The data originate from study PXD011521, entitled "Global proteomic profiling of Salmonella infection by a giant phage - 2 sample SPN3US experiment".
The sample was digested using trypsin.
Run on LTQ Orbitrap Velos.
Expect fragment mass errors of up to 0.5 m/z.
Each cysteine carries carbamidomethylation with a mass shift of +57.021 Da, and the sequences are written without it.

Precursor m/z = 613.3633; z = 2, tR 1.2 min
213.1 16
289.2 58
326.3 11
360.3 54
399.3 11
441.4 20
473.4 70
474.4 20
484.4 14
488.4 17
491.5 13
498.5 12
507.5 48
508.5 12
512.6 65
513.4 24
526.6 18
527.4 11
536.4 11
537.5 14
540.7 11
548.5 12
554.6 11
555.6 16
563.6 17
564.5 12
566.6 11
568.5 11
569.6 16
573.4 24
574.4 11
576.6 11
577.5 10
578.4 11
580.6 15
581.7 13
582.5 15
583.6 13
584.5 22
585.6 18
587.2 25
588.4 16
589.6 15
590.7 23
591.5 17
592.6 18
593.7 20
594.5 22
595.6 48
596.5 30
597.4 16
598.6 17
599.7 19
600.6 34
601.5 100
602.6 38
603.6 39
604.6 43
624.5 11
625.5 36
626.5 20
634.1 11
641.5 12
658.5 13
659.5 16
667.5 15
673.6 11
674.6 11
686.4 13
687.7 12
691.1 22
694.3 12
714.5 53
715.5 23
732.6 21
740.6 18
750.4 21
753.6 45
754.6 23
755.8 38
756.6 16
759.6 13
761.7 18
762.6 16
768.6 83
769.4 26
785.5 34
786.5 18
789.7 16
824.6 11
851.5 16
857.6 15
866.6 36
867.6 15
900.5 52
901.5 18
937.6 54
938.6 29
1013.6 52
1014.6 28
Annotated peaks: 289.2: y2; 360.3: y3; 473.4: y4; 601.5: y5; 714.5: y6; 785.5: y7; 900.5: y8; 1013.6: y9; 507.5: y9 2+; 213.1: b2; 326.3: b3; 441.4: b4; 625.5: b6; 753.6: b7; 866.6: b8; 937.6: b9; 604.6: prec-H2O 2+; 474.4: y4 iso1; 602.6: y5 iso1; 715.5: y6 iso1; 754.6: b7 iso1; 786.5: y7 iso1; 867.6: b8 iso1; 901.5: y8 iso1; 938.6: b9 iso1; 1014.6: y9 iso1
Sequence: VLLDALQLANR
How sure: 99%
Elemental formula: C54H96N16O16
Error: -5.7 ppm
Intensity explained: 42%
Precursor neutral mass: 1224.712 Da